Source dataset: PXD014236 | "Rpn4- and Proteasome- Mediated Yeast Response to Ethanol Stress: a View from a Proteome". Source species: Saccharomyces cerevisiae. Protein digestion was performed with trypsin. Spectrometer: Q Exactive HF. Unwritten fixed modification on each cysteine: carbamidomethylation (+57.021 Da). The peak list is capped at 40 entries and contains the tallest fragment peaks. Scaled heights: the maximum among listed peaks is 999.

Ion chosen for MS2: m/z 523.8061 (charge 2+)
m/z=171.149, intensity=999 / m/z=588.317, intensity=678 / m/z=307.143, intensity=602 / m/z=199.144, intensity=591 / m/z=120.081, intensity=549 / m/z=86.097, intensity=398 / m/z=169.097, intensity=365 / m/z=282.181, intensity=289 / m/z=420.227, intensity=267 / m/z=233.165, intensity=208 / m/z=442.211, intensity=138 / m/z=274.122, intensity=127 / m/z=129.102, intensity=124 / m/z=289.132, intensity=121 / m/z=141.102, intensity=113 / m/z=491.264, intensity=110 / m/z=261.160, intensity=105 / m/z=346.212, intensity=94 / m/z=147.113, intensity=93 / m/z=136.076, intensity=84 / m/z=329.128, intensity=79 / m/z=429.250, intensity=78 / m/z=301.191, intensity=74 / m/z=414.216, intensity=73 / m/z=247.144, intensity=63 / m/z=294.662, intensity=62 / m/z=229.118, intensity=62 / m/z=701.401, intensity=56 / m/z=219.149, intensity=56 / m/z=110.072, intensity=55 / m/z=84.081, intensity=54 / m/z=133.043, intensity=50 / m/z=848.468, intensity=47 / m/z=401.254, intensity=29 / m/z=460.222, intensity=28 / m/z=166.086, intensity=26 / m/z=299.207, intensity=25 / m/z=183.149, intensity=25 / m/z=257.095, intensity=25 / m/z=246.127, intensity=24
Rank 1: VVFLPALCK, 99%
Mods: only the fixed ones | Formula: C50H83N11O11S | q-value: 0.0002 | Termini: one end was not made by the enzyme | Stretches of unproven order: none
Marked peaks:
84.08 → imm K-NH3
86.10 → imm L/I
120.08 → imm F
129.10 → y1-H2O
133.04 → imm C(cam)
141.10 → int PA-CO
147.11 → y1
169.10 → int PA
171.15 → a2
199.14 → b2
219.15 → int VF-CO
233.17 → int FL-CO
246.13 → int LC-CO
247.14 → int VF
261.16 → int FL
274.12 → int LC
282.18 → int LPA
289.13 → y2-H2O
294.66 → y5^2
307.14 → y2
346.21 → b3
420.23 → y3
429.25 → int FLPA
442.21 → int PALC
491.26 → y4
588.32 → y5
701.40 → y6
848.47 → y7